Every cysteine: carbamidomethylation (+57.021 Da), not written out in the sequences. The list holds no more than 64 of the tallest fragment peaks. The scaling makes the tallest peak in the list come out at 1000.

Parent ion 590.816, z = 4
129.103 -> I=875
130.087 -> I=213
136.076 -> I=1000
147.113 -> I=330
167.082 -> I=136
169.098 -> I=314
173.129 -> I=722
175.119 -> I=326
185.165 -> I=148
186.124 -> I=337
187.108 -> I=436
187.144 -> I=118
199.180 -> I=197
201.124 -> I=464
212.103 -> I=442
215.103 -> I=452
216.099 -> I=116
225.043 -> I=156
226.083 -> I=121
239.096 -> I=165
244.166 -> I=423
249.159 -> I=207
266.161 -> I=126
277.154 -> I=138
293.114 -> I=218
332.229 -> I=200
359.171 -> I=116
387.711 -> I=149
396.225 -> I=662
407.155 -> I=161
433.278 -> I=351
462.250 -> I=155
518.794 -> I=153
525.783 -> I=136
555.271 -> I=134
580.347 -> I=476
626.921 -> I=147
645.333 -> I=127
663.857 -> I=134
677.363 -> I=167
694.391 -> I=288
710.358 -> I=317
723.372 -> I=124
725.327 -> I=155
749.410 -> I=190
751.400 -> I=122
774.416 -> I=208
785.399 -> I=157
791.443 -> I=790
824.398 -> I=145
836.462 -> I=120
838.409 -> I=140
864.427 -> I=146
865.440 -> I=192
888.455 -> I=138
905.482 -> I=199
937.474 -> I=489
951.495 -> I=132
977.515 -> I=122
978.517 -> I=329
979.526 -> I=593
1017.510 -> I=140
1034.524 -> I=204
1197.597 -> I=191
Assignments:
147.113: y1 +K
332.229: y3 +GK
433.278: y4 +T
580.347: y5 +F
694.391: y6 +N
791.443: y7 +P
396.225: y7 2+
905.482: y8 +N
1034.524: y9 +E
1197.597: y10 +Y
215.103: b2 +VD
824.398: b7
937.474: b8 +I
525.783: b9 2+ +I
663.857: b11 2+ +LY
785.399: b13 2+ +EN
129.103: y1-H2O
130.087: y1-NH3
677.363: y6-NH3
774.416: y7-NH3
387.711: y7-NH3 2+
888.455: y8-NH3
1017.510: y9-NH3
187.108: a2
186.124: internal GK
212.103: internal NP
216.099: internal SQ
249.159: internal LY-CO
266.161: internal HK
277.154: internal LY
293.114: internal YE
359.171: internal PNF
407.155: internal YEN
645.333: internal PNFTGK
136.076: imm. Y
Match: VDSQEHKIILYENPNFTGKK, probability 0.90
PTMs: none
Theoretical neutral mass: 2359.2172 Da
Matched intensity: 62%
Bond coverage: 13 of 19
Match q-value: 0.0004
Protein match: Beta-crystallin B2 (CRYBB2, P43320)
Location: 102-121
Measured neutral mass: 2359.235 Da
Residues whose order the peaks leave open: V1-D2, S3-K7, G18-K19

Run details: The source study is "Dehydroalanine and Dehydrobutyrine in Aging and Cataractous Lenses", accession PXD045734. The material is from Homo sapiens. Proteins were cut into peptides with trypsin. Instrument: Q Exactive; fragmentation: HCD.